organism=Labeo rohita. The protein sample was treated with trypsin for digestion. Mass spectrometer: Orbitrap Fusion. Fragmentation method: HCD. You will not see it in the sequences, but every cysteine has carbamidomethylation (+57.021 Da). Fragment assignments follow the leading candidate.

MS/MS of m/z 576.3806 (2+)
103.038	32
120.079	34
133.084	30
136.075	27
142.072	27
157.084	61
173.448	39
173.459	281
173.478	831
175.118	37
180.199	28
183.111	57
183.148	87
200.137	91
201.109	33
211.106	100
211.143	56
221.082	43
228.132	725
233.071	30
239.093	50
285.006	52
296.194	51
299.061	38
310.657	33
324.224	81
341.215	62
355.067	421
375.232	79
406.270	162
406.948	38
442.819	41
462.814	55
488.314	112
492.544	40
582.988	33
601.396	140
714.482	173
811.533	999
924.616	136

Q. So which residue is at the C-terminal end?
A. Arginine, R.

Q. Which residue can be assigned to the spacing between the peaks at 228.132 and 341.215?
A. The residue mass of leucine or isoleucine (L/I) is 113.084, which matches the gap of 113.083.

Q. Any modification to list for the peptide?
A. No, nothing to report.

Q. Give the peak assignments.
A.
175.118 → y1 +R
375.232 → y3 +SL
488.314 → y4 +L
601.396 → y5 +I
714.482 → y6 +L
811.533 → y7 +P
406.270 → y7²⁺
924.616 → y8 +L
462.814 → y8²⁺
228.132 → b2 +LN
341.215 → b3 +L
211.106 → b2-NH3
200.137 → a2
183.148 → LP-CO internal
211.143 → LP internal
324.224 → LPL internal

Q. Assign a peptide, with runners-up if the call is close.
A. LNLPLILSLR
Chance of being right: 0.99

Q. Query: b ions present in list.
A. b2 and b3.

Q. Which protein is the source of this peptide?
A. UDP-glucuronosyltransferase 2C1-like isoform X1 (ROHU_035372, A0A498LL83), residues 166 to 175.

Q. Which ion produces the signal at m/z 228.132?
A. m/z 228.132 is b2: the first 2 residues (LN), charge 1+.

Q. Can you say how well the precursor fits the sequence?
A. Error in ppm: +2.5 (calculated m/z 576.3792).